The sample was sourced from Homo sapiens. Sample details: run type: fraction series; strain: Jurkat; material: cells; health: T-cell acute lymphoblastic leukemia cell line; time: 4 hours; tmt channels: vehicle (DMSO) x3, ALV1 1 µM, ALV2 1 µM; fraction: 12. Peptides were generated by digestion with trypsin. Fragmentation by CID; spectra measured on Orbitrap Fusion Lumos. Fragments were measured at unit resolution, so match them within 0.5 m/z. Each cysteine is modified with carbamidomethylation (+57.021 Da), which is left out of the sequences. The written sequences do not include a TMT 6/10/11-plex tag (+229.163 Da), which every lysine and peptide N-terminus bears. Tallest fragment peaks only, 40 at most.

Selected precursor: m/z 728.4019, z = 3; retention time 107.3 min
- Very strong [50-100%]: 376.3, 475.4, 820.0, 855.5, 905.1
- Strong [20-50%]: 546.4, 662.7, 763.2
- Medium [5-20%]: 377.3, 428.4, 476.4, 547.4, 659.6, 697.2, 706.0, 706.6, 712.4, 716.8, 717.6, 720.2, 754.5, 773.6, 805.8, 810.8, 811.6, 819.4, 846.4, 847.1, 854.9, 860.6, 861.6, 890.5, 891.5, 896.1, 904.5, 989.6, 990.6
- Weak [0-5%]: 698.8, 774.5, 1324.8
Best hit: VVCSSGAVGNYSGGLAVK
Estimated probability: 0.99
Not ruled out: none in contention
Modifications: only the fixed ones
Formula: C89[13C]8H161N23[15N]2O29S
Calculated monoisotopic mass: 2182.1822 Da
Error: +0.8 ppm
Explained intensity: 52%
Bond coverage: 10 of 17
Measured neutral mass: 2182.184 Da
Peak labels:
376.3,y(1)
475.4,y(2)
546.4,y(3)
659.6,y(4)
773.6,y(6)
860.6,y(7)
428.4,b(2)
819.4,b(6)
890.5,b(7)
989.6,b(8)
662.7,b(11) 2+
706.0,b(12) 2+
763.2,b(14) 2+
854.9,b(16) 2+
904.5,b(17) 2+
377.3,y(1) 13C
476.4,y(2) 13C
547.4,y(3) 13C
774.5,y(6) 13C
861.6,y(7) 13C
891.5,b(7) 13C